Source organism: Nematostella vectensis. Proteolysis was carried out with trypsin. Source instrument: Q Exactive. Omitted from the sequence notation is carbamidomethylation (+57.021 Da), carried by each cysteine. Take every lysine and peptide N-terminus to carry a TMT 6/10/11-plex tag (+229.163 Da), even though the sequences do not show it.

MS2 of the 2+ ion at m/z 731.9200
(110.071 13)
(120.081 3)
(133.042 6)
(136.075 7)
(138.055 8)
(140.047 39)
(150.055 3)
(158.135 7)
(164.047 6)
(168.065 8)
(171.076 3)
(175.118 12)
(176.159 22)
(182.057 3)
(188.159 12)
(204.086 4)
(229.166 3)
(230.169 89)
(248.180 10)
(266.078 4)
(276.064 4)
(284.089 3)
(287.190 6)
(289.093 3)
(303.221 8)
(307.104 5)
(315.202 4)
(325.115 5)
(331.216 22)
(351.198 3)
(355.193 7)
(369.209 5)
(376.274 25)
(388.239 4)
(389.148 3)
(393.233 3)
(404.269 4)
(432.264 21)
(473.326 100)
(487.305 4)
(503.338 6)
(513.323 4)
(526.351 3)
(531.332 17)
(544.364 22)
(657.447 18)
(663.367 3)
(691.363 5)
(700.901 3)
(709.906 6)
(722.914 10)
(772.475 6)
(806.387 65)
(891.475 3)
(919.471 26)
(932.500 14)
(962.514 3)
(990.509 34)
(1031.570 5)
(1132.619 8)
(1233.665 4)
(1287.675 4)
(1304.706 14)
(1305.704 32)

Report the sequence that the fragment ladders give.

Neutral precursor mass: 1461.825 Da, from m/z 731.9200 at charge 2+.

y series, C-terminal residue first, counted from water plus a proton (19.018):
y1 376.274: +357.256 = K(+229.16)
y2 473.326: +97.052 = P
y3 544.364: +71.038 = A
y4 657.447: +113.083 = L/I
y5 772.475: +115.028 = D
y6 932.500: +160.025 = C(+57.02)
y7 1031.570: +99.070 = V
y8 1132.619: +101.049 = T
Last y -> MH+ (whole peptide): 330.21 = T with the terminal +229.16

With a proton (1.007) as the starting point, the b ladder from the N-terminus reads:
b1 331.216: +330.209 = T with the terminal +229.16
b2 432.264: +101.048 = T
b3 531.332: +99.068 = V
b4 691.363: +160.031 = C(+57.02)
b5 806.387: +115.024 = D
b6 919.471: +113.084 = L/I
b7 990.509: +71.038 = A
Subtract the last b ion from the whole peptide (MH+, less water): 454.31 = a gap (could be K(+229.16) + P, in either order)

The peptide TTVCDIAPK is the match, with a theoretical mass of 1461.827 Da. Note that the steps do not separate L from I.

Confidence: 99%
Marked peaks: C(cam) immonium at 133.04, cleaved tag at 230.17, CD internal at 276.06, a1 at 303.22, b1 at 331.22, y1 at 376.27, CDI internal at 389.15, a2 at 404.27, b2 at 432.26, y2 at 473.33, a3 at 503.34, b3-H2O at 513.32, y3-H2O at 526.35, b3 at 531.33, y3 at 544.36, y4 at 657.45, a4 at 663.37, b4 at 691.36, precursor-H2O++ at 722.91, y5 at 772.48, b5 at 806.39, a6 at 891.48, b6 at 919.47, y6 at 932.50, a7 at 962.51, b7 at 990.51, y7 at 1031.57, y8 at 1132.62